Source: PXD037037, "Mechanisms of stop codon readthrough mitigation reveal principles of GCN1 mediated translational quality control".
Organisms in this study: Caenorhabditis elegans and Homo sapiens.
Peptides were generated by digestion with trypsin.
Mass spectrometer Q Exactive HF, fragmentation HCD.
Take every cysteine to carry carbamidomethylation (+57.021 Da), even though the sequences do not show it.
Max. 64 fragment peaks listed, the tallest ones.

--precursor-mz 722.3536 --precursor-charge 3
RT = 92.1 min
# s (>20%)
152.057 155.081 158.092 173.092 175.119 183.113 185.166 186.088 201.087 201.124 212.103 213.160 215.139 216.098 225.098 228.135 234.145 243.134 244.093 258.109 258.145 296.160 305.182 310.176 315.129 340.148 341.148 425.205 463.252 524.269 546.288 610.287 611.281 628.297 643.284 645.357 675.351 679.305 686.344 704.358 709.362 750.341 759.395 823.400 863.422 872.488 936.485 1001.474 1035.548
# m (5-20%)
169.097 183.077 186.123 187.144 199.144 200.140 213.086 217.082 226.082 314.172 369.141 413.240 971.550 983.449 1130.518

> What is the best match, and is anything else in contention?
{"EALENASTNAEVLNVM(ox)GTASK": "secure, 99%"}

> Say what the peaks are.
173.092 -> a2; 183.077 -> b2-18; 201.087 -> b2; 234.145 -> y2; 296.160 -> b3-18; 305.182 -> y3; 314.172 -> b3; 315.129 -> ENA internal; 413.240 -> AEVL internal; 425.205 -> b4-18; 463.252 -> y5; 546.288 -> y6-64; 610.287 -> y6; 628.297 -> b6; 645.357 -> y7-64; 675.351 -> y13^2; 709.362 -> y7; 823.400 -> y8; 872.488 -> y9-64; 936.485 -> y9; 971.550 -> y10-64; 983.449 -> b10-18; 1035.548 -> y10

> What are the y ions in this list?
y2, y3, y5, y6, y7, y8, y9, y10 and y13.

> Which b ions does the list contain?
b2, b3 and b6.

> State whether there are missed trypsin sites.
No.